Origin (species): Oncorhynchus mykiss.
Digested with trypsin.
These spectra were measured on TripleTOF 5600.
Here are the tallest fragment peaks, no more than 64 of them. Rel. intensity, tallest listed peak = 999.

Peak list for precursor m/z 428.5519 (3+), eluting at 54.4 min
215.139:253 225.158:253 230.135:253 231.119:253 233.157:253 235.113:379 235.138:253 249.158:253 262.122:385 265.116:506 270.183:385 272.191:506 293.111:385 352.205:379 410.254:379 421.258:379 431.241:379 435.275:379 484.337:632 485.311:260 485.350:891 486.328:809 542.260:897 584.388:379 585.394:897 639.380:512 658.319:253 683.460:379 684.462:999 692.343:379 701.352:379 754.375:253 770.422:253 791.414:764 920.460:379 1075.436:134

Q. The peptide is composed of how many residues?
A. 10 amino acid residues.

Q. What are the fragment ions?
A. 431.241 -> y3 +FKH, 692.343 -> y5 +FN, 791.414 -> y6 +V, 920.460 -> y7 +E, 542.260 -> y8++ +Y

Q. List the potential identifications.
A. TVYEVFNFKH
Estimated probability: 99%

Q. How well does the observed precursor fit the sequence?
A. m/z (calc) = 428.5522; error = -0.6 ppm.